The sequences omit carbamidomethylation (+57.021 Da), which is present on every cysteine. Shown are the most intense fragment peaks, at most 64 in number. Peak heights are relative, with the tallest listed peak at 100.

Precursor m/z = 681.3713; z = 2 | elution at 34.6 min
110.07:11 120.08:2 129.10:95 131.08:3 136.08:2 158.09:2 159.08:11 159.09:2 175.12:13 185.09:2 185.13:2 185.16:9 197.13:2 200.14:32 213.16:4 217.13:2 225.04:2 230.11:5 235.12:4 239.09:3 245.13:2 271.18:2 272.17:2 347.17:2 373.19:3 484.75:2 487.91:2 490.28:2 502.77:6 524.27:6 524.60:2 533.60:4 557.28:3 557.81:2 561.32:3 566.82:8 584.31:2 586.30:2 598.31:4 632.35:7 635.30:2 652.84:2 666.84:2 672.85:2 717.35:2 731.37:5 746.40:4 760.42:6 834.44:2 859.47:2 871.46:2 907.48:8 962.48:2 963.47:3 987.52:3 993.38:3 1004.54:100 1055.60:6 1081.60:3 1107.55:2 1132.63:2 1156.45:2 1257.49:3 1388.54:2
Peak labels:
y1 +R: 175.12
y4 +AML: 490.28
y5 +A: 561.32
y6 +A: 632.35
y7 +Q: 760.42
y8 +F: 907.48
y9 +P: 1004.54
y9 2+: 502.77
y10 +K: 1132.63
y10 2+: 566.82
b2 +SA: 159.08
b3 +A: 230.11
y1-NH3: 158.09
y2-NH3: 271.18
a2: 131.08
internal AK: 200.14
internal PF-CO: 217.13
internal PF: 245.13
internal PFQ: 373.19
internal PFQAAA: 586.30
F immonium: 120.08
Best candidate: SAAKPFQAAAMLR
How sure: high, 99%
PTMs: none
Calculated monoisotopic mass: 1360.7285 Da
Explained intensity: 50%
Backbone bonds with an ion: 9 of 12
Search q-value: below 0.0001
Protein: Asparaginase (FRAAL0720, Q0RSR6)
Measured neutral mass: 1360.728 Da
Another precursor seems to contribute: LVASGGTAMTYSDCFHGDR (3+), giving b2 213.16, y3 347.17, y9 1156.45, y10 1257.49, y11 1388.54

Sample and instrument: The specimen is from Frankia alni ACN14a. Sample conditions: strain: ACN14a. Digestion was done with trypsin. Acquisition was done on Q Exactive.